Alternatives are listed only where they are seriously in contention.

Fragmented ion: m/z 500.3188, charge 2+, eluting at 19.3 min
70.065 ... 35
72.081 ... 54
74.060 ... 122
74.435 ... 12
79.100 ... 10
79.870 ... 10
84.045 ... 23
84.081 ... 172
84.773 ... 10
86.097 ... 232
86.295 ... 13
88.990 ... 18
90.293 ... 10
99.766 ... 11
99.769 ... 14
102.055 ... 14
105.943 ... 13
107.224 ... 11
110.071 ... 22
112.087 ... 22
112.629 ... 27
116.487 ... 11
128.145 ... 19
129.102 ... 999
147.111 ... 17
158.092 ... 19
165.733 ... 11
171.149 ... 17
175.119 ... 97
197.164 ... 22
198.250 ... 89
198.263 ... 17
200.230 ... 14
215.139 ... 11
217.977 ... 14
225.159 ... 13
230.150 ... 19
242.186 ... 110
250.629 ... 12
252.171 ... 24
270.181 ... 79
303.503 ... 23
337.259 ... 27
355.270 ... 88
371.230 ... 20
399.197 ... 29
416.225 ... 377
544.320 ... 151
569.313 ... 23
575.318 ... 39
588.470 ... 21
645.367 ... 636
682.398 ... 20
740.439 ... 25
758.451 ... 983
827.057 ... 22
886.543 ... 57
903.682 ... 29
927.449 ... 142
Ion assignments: y1 175.119, y4 416.225, y5 544.320, y6 645.367, y7 758.451, y8 886.543, b2 242.186, b3 355.270, y1-NH3 158.092, y4-NH3 399.197, y7-H2O 740.439, b2-NH3 225.159, b3-H2O 337.259, internal LT 215.139, internal TK 230.150, imm P 70.065, imm T 74.060, imm K-NH3 84.081, imm L/I 86.097, imm R-NH3 112.087
Suggested sequence: IKLTKPSGR
Est. probability: 0.99
Competing matches: none
Modified residues: none; Precursor error: -0.6 ppm; Explained intensity: 62%; Bond coverage: 6 of 8; Taxon: Schistosoma mansoni; Precursor neutral mass: 998.623 Da; Order not shown by the fragments: P6-G8

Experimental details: Sample origin: Schistosoma mansoni. Recorded for this sample: material: esophageal fragment; time: adult, 45 days after mouse infection. For digestion, trypsin was used.